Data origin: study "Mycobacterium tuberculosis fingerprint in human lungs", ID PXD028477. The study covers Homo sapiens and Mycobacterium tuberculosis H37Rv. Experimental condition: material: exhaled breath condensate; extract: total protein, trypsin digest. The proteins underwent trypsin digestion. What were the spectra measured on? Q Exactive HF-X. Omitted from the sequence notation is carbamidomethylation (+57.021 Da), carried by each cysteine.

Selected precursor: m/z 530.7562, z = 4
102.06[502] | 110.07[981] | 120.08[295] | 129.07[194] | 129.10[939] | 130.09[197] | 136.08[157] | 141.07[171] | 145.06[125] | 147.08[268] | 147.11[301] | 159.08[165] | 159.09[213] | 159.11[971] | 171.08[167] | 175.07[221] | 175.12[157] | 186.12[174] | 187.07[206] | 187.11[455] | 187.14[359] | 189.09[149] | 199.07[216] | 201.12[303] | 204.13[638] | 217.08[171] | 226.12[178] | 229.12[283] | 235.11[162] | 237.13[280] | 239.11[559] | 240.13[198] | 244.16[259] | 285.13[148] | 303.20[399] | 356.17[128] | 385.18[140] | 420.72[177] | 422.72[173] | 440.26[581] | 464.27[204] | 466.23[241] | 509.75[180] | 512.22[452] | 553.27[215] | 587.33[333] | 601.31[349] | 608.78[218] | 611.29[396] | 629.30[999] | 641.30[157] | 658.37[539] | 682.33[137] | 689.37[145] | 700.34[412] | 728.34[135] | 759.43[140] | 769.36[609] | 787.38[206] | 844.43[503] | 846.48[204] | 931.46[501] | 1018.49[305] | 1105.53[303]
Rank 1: HTFSGVASVESSSGEAFHVGK 99%
Precursor mass error: -0.6 ppm; Matched intensity: 80%; Protein: Alpha-2-HS-glycoprotein (AHSG, P12763); Protein's organism: Bos taurus; Precursor neutral mass: 2118.996 Da; Order not shown by the fragments: H1-T2, F3-V6, V9-E10, G14-E15
Peak identities:
102.06[502] "immonium E" | 110.07[981] "immonium H" | 120.08[295] "immonium F" | 129.07[194] "unassigned" | 129.10[939] "y_1-H2O" | 130.09[197] "y_1-NH3" | 136.08[157] "unassigned" | 141.07[171] "int. AS-H2O" | 145.06[125] "int. SG" | 147.08[268] "int. SS-CO" | 147.11[301] "y_1" | 159.08[165] "int. AS" | 159.09[213] "unassigned" | 159.11[971] "unassigned" | 171.08[167] "unassigned" | 175.07[221] "int. SS" | 175.12[157] "unassigned" | 186.12[174] "y_2-H2O" | 187.07[206] "int. GE" | 187.11[455] "y_2-NH3" | 187.14[359] "unassigned" | 189.09[149] "int. ES-CO" | 199.07[216] "int. ES-H2O" | 201.12[303] "int. VE-CO" | 204.13[638] "y_2" | 217.08[171] "int. ES" | 226.12[178] "unassigned" | 229.12[283] "int. VE" | 235.11[162] "int. FS" | 237.13[280] "int. HV" | 239.11[559] "b_2" | 240.13[198] "unassigned" | 244.16[259] "unassigned" | 285.13[148] "int. FH" | 303.20[399] "y_3" | 356.17[128] "int. AFH" | 385.18[140] "b_8-H2O(2+)" | 420.72[177] "unassigned" | 422.72[173] "y_8(2+)" | 440.26[581] "y_4" | 464.27[204] "unassigned" | 466.23[241] "y_9(2+)" | 509.75[180] "y_10(2+)" | 512.22[452] "b_5-H2O" | 553.27[215] "y_11(2+)" | 587.33[333] "y_5" | 601.31[349] "a_6" | 608.78[218] "y_12-H2O(2+)" | 611.29[396] "b_6-H2O" | 629.30[999] "b_6" | 641.30[157] "unassigned" | 658.37[539] "y_6" | 682.33[137] "b_7-H2O" | 689.37[145] "unassigned" | 700.34[412] "b_7" | 728.34[135] "unassigned" | 759.43[140] "unassigned" | 769.36[609] "b_8-H2O" | 787.38[206] "b_8" | 844.43[503] "y_8" | 846.48[204] "unassigned" | 931.46[501] "y_9" | 1018.49[305] "y_10" | 1105.53[303] "y_11"